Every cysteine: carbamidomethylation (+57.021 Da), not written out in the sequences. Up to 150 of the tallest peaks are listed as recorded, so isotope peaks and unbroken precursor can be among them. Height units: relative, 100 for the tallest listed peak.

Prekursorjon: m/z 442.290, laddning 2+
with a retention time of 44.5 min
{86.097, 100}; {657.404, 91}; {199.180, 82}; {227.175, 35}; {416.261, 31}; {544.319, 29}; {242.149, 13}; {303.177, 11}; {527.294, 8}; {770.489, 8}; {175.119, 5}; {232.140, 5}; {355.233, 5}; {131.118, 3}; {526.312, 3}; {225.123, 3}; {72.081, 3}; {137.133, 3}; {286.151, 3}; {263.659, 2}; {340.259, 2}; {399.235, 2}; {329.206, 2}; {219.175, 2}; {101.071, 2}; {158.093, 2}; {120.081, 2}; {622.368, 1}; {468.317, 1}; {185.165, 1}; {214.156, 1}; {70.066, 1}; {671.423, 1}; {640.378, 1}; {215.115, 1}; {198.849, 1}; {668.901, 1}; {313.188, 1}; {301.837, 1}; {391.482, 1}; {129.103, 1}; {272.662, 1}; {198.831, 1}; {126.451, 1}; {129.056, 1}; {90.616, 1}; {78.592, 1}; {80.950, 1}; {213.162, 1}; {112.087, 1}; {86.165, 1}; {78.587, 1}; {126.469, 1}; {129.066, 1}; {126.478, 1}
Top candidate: IILQLAGR [99%]
PTMs: none | Molecular formula: C40H74N12O10 | Calculated monoisotopic mass: 882.5651 Da | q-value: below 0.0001 | Measured neutral mass: 882.565 Da | Residues the ladder does not order: none
Peak identities:
mz,ion
86.097,immonium L/I
101.071,immonium Q
112.087,immonium R-NH3
129.066,internal-AG
158.093,y1-NH3
175.119,y1
199.180,a2
214.156,internal-LQ-CO
215.115,y2-NH3
227.175,b2
232.140,y2
242.149,internal-LQ
272.662,y5 2+
286.151,y3-NH3
303.177,y3
313.188,internal-QLA
329.206,y6 2+
340.259,b3
355.233,internal-ILQ
399.235,y4-NH3
416.261,y4
468.317,b4
527.294,y5-NH3
544.319,y5
640.378,y6-NH3
657.404,y6
770.489,y7

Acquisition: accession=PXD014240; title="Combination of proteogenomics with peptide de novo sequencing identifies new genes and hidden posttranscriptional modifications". The origin of the sample is Sordaria macrospora. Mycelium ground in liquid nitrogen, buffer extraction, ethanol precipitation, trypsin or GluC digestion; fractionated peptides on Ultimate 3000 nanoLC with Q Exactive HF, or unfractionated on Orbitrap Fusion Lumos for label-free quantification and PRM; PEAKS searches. Conditions of this sample: strain: R19027 (wild type); genotype: wild type; genome: PRJNA391581; material: mycelium; time: 7 days; medium: BMM liquid medium; method: trypsin digestion, pH 8. Proteins were digested with trypsin.